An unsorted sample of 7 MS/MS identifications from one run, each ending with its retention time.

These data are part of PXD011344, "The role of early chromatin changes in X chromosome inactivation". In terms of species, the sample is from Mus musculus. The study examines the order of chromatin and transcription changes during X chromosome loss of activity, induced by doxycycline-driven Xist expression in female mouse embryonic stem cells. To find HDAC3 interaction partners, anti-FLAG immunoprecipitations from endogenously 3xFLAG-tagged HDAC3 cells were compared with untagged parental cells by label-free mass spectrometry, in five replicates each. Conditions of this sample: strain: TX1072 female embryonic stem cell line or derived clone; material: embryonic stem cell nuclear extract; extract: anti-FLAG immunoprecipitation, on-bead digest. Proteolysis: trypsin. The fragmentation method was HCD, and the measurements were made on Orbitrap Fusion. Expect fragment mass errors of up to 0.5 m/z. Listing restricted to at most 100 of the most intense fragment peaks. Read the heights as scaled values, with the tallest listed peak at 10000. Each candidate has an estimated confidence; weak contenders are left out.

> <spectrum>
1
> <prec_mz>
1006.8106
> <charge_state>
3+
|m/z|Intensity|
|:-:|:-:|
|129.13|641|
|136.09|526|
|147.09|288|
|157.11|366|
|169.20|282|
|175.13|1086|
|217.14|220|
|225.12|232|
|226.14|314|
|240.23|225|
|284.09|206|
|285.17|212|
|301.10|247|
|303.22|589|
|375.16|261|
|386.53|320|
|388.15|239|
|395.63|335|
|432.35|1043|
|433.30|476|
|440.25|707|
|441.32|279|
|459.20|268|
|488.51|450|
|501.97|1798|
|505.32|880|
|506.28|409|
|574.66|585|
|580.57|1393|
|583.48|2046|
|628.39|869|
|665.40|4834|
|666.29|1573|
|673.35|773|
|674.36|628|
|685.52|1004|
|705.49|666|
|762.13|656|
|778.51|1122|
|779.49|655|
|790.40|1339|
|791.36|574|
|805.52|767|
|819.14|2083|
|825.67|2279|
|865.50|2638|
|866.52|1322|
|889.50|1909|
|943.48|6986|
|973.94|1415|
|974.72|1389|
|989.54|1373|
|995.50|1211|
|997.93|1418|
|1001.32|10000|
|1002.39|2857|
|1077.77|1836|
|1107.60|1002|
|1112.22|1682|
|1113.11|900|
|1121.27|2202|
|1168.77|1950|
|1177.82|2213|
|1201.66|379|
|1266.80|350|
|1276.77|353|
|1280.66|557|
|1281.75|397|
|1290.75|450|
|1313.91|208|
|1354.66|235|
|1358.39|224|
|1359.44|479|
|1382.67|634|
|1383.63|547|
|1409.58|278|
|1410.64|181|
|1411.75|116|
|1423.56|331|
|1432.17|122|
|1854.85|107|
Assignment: RQSSMTVVSQYDNLEDYHSLPQHQR
Certainty: 99%
Peak annotations: a1 129.13; imm(Y) 136.09; y1-18 157.11; y1 175.13; y2 303.22; y3 440.25; b4 459.20; y8^2 501.97; y9^2 583.48; y5 665.40; y5 isotope 666.29; b6-18 673.35; y11^2 705.49; y12^2 762.13; y6 778.51; y6 isotope 779.49; b7 790.40; b7 isotope 791.36; b14^2 805.52; y13^2 819.14; y7 865.50; y7 isotope 866.52; b8 889.50; b18^2 1077.77; b19-18^2 1112.22; b19^2 1121.27; b20-18^2 1168.77; b20^2 1177.82; b12 1382.67; b12 isotope 1383.63; y11 1409.58; y11 isotope 1410.64
RT (min): 35.2

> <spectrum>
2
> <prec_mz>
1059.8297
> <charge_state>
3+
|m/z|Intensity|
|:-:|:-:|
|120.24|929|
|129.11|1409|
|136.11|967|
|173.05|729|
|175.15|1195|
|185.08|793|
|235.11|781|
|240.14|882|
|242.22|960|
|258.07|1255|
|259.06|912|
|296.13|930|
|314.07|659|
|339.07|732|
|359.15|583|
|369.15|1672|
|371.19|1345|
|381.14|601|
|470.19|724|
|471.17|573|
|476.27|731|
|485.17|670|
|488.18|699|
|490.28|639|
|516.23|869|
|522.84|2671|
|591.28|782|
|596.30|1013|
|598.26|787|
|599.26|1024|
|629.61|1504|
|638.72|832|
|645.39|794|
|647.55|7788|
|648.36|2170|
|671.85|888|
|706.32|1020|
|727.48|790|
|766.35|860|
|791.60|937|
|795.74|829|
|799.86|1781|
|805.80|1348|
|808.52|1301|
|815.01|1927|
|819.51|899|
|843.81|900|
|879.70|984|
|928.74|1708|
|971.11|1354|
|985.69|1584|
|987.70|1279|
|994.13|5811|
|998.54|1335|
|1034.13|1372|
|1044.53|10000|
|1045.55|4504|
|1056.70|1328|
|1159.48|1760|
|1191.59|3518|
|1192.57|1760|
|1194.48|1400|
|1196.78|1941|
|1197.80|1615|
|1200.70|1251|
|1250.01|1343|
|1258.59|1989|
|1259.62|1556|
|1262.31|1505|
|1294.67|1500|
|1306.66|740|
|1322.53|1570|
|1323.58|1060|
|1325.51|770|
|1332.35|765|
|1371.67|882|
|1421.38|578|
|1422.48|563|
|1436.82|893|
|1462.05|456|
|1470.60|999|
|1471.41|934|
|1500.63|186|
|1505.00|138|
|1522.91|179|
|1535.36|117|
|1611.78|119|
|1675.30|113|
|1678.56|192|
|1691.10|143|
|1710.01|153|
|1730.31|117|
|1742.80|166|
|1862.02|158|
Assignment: [Gln->pyro-Glu]-QQEFEQKEEVLQELNMFPQLDDEATR
Certainty: 99%
Peak annotations: imm(F) 120.24; y1 175.15; b3^2 185.08; b2 240.14; y5^2 296.13; b3 369.15; y4 476.27; a4 488.18; b4 516.23; y9^2 522.84; y5 591.28; y10^2 596.30; b5 645.39; y6 706.32; y13-18^2 766.35; b13-18^2 805.80; b13^2 815.01; y7 819.51; b15^2 928.74; b16^2 994.13; y9 1044.53; y9 isotope 1045.55; b9 1159.48; y10 1191.59; y10 isotope 1192.57; b10 1258.59; b10 isotope 1259.62; y11 1322.53; y11 isotope 1323.58; b11 1371.67
RT (min): 104.9

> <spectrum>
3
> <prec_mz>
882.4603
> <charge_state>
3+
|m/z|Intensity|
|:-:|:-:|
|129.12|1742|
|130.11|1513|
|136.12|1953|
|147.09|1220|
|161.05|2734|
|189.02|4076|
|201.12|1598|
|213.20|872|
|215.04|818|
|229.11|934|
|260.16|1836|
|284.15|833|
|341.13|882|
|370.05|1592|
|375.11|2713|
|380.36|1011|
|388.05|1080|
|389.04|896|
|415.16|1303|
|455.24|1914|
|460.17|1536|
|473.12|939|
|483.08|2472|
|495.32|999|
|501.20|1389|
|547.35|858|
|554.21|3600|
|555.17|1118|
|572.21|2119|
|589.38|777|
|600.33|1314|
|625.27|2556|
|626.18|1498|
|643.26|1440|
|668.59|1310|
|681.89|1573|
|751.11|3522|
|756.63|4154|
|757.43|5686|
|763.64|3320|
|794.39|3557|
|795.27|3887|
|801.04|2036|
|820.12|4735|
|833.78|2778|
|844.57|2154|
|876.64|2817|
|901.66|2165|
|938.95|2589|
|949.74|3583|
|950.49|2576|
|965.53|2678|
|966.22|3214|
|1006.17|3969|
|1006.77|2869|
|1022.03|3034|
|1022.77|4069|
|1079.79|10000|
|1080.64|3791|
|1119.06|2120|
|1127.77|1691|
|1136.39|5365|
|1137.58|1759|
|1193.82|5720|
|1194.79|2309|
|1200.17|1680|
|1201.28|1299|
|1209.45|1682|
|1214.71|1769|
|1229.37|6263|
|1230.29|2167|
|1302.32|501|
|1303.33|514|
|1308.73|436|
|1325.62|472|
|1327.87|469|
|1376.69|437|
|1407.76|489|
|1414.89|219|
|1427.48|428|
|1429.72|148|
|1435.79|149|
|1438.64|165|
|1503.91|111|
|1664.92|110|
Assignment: GMADIDIQDDKWRDLNVISSLLK
Certainty: 99%
Peak annotations: y1-18 129.12; y1 147.09; a2 161.05; b2 189.02; y2 or b3 260.16; b4 375.11; y7^2 380.36; y4 or a5 460.17; y5 547.35; b14^3 554.21; y17^3 681.89; y21^3 820.12; p-18^3 876.64; y15^2 901.66; y16^2 965.53; y17^2 1022.03; y18^2 1079.79; y19^2 1136.39; y20^2 or b21^2 1193.82; y21^2 1229.37
RT (min): 95.5

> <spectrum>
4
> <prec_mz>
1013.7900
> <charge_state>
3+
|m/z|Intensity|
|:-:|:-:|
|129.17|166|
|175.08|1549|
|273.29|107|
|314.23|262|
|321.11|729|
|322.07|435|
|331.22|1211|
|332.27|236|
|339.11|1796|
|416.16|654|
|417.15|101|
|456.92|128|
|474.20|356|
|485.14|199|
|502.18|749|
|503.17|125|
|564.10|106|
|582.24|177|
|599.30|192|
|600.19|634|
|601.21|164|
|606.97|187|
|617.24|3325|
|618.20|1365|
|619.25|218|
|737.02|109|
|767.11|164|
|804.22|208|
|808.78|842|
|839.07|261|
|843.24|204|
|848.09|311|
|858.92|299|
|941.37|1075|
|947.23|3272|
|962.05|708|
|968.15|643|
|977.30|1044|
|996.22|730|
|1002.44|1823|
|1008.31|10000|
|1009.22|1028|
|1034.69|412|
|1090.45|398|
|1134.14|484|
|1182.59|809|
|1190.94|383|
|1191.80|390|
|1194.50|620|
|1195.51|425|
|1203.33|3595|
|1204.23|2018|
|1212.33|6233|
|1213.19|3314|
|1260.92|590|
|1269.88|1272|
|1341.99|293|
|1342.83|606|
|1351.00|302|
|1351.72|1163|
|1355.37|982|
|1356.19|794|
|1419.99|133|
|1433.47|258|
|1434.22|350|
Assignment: SNHYDPEEDEEYYRKQLSYFDRR
Certainty: 99%
Peak annotations: y1 175.08; y2-17 314.23; b3-18 321.11; y2 331.22; b3 339.11; a4 474.20; b4 502.18; b4 isotope 503.17; b5-17 600.19; b5-17 isotope 601.21; b5 617.24; b5 isotope 618.20; y18^3 808.78; y12-18^2 839.07; b7 843.24; y12^2 848.09; y21^3 947.23; y14-18^2 968.15; y14^2 977.30; y15^2 1034.69; y18-18^2 1203.33; y18^2 1212.33; y19^2 1269.88; y20^2 1351.00; b21^2 1355.37
RT (min): 42.3

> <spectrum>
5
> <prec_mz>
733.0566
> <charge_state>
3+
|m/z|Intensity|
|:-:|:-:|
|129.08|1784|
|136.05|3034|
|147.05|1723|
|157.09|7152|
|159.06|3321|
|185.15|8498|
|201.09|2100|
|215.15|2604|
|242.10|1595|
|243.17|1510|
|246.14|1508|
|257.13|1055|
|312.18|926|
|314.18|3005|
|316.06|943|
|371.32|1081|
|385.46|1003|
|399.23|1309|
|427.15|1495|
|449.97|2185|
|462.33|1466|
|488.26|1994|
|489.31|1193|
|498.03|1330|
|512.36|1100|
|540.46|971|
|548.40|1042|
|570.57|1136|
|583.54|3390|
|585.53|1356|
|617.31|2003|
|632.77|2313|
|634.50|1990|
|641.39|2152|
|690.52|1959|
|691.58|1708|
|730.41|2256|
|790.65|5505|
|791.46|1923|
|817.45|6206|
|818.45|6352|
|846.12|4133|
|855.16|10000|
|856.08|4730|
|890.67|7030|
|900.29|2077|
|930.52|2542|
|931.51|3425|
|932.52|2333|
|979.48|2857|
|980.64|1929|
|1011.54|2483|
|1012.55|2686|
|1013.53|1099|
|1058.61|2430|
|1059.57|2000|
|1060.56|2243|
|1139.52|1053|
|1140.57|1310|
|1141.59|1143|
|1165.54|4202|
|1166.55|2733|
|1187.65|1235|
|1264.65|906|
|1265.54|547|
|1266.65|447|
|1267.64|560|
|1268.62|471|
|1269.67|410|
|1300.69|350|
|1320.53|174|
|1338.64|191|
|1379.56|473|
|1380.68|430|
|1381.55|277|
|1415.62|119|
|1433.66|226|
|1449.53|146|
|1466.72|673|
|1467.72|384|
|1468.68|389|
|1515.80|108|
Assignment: NRQLEQELQQLSLELEAR
Certainty: 99%
Peak annotations: b2^2 136.05; y1-18 157.09; y2 246.14; b4^2 257.13; b6^2 385.46; b3 399.23; b7^2 449.97; y4 488.26; b4 512.36; b9^2 570.57; y5 617.31; b10^2 634.50; b5 or y11-18^2 641.39; y6 730.41; b13^2 790.65; y7 817.45; b14^2 855.16; y15^2 900.29; y8 930.52; b8 1011.54; y9 1058.61; y9 isotope 1059.57; b9 1139.52; b10 1267.64; b10 isotope 1268.62
RT (min): 79.6

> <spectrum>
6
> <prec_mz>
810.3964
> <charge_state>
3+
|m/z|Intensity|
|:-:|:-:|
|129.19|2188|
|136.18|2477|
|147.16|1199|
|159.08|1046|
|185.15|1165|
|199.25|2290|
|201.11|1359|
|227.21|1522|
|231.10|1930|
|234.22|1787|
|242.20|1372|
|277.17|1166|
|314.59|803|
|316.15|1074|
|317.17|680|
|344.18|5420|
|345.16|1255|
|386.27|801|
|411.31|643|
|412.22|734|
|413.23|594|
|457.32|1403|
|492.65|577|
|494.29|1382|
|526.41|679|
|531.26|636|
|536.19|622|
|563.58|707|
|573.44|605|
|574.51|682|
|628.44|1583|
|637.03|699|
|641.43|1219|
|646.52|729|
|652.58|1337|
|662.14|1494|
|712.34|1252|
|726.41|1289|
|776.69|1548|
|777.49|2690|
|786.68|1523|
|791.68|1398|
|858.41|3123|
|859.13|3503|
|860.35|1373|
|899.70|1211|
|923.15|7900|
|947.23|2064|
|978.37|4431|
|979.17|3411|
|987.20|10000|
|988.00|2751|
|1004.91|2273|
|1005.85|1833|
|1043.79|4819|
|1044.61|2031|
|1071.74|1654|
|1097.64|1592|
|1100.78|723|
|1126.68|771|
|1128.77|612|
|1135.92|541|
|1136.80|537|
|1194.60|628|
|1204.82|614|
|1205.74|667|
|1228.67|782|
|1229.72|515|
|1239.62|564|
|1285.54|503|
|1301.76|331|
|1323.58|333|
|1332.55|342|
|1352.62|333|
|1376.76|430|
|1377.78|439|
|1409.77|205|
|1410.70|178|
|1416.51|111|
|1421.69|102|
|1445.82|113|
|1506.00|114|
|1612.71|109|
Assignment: DDLLQEYTEQRLNVAFMESK
Certainty: 99%
Peak annotations: y1-18 129.19; imm(Y) 136.18; y1 147.16; b2 231.10; y2 234.22; a3 316.15; b3 344.18; b4 457.32; y4 494.29; y5 641.43; y11^2 662.14; y6 712.34; y12^2 726.41; y13^2 776.69; y14^2 858.41; y15^2 923.15; b8 978.37; y16^2 987.20; y17^2 1043.79; y10 1194.60
RT (min): 87.8

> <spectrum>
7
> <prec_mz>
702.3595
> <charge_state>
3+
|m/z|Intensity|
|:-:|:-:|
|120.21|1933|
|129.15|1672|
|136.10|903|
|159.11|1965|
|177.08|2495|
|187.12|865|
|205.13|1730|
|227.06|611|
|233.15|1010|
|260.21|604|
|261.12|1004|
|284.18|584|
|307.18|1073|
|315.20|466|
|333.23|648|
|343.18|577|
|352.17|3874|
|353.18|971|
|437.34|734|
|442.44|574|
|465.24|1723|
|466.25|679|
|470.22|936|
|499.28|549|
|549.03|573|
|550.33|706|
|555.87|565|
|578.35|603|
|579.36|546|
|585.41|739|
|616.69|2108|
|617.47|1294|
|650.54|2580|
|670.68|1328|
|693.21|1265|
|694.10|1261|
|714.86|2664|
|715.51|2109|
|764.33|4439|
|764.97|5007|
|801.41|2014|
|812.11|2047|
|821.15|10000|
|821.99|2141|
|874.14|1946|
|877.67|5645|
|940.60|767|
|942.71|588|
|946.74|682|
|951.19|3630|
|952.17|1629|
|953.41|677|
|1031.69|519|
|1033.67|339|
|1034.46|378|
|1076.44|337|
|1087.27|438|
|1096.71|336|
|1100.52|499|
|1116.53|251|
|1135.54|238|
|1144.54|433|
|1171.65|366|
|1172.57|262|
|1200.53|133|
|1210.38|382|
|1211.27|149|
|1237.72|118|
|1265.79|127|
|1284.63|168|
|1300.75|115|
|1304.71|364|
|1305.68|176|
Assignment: GFFLLVEGGRIDHGHHEGK
Certainty: 99%
Peak annotations: imm(F) 120.21; y1-18 129.15; a2 177.08; b2-18 or y2-17 187.12; b2 205.13; b4^2 233.15; y3-18 315.20; y3 333.23; b3 352.17; b3 isotope 353.18; b4 465.24; b4 isotope 466.25; y4 470.22; a5 550.33; b5 578.35; y12^2 650.54; y13^2 714.86; y14^2 764.33; y7 801.41; y15-18^2 812.11; y15^2 821.15; y16^2 877.67; y17^2 951.19; b10 1076.44; b11-18 1171.65; b11-18 isotope 1172.57; b12 1304.71; b12 isotope 1305.68
RT (min): 30.3